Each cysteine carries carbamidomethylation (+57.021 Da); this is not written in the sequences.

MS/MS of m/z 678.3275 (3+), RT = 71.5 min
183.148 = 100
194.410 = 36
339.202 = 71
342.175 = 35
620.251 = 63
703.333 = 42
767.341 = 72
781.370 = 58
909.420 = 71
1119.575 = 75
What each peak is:
internal PLQ 339.20
internal QVN 342.18
b(7) 767.34
y(6) 781.37
y(7) 909.42
y(9) 1119.58
Possible peptides: {"KM(ox)ATGDFFPLQVNYEEK": "90%"}
Modified residues: oxidation on M2 | Formula: C92H137N21O29S | Monoisotopic mass: 2031.9612 Da | Explained intensity: 61% | Bond coverage: 4 of 16 | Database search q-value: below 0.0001 | Taxon: Streptococcus pneumoniae | Observed mass: 2031.961 Da | Order taken from the database: K1-F7, P9-L10, V12-K17

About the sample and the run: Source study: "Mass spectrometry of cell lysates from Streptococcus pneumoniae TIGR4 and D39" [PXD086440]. Species listed for the study: Streptococcus pneumoniae TIGR4 and Streptococcus pneumoniae D39. Filtered lysates separated on Superdex 75 SEC; fractions 4-5 concentrated (10 kDa cutoff), run on 12% SDS-PAGE, Coomassie-stained bands excised and trypsin-digested; LC-MS/MS on Q Exactive HF. Experimental condition: strain: D39; genotype: wild type; material: cell lysate; extract: size-exclusion fractions 4-5, >10 kDa, SDS-PAGE band. Protein cleavage by trypsin. Acquisition was done on Q Exactive HF.